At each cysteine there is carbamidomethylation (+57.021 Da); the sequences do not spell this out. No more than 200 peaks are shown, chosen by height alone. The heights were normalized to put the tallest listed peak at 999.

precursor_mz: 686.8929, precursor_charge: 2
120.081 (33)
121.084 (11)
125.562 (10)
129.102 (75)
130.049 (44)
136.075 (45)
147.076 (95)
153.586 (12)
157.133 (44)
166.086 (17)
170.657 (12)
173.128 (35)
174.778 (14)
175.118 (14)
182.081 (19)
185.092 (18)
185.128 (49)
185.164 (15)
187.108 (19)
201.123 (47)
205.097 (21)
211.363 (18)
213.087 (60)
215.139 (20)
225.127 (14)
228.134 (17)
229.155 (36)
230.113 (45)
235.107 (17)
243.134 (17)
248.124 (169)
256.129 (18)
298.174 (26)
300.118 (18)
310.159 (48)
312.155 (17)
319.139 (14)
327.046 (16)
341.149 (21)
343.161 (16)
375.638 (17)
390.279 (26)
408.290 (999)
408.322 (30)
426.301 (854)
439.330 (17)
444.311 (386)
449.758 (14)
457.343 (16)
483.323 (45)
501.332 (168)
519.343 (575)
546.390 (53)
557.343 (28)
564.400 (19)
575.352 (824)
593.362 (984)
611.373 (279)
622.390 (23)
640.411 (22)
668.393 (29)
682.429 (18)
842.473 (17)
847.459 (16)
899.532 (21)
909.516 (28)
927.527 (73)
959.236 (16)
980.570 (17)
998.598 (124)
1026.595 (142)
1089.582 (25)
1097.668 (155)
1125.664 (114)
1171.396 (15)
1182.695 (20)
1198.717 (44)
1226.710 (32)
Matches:
1) ALVIERASSVVTQ (fairly confident, 90%)
PTMs: none; Chemical formula: C59H105N17O20; Monoisotopic mass: 1371.7722 Da; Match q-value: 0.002; Source protein: K Homology domain-containing protein (vgln-1, Q17832); Precursor neutral mass: 1371.771 Da
Peaks accounted for: [(248.12, "y2"), (1097.67, "a11"), (1026.60, "b10"), (998.60, "a10"), (1125.66, "b11"), (147.08, "y1"), (927.53, "b9"), (185.13, "b2"), (230.11, "y2-H2O"), (1198.72, "a12"), (157.13, "a2"), (130.05, "y1-NH3"), (1226.71, "b12"), (909.52, "b9-H2O"), (1089.58, "y10"), (899.53, "a9"), (682.43, "b6"), (847.46, "y8")]

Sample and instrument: Organism: Caenorhabditis elegans. Conditions of this sample: strain: syp-4::ha(ie29); gfp::cosa-1(meIs8); genotype: HA-tagged SYP-4, GFP-tagged COSA-1; material: meiotic nuclei from germline; time: young adult (48 hours after L1); medium: peptone-enriched nematode growth medium with E. coli OP50; treatment: bait: anti-HA antibody (SYP-4::HA); extract: anti-HA immunoprecipitation, in-gel digestion. Enzyme: chymotrypsin.